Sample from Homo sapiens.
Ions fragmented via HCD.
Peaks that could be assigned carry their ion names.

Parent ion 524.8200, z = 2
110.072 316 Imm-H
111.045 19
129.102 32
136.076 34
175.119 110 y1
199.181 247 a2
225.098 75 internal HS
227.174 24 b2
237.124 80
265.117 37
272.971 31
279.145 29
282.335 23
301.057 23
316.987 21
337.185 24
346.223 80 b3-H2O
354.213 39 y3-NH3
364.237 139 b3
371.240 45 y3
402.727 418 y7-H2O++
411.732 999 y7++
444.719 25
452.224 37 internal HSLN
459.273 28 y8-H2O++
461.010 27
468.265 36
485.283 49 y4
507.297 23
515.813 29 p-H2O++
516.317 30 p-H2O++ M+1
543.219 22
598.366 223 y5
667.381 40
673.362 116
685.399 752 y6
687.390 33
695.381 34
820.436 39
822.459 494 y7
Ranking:
* LIHSLNPVR (confidence 90%)
Calculated monoisotopic mass: 1047.6189 Da | Error: +6.2 ppm | Bond coverage: 6 of 8 | Neutral mass: 1047.625 Da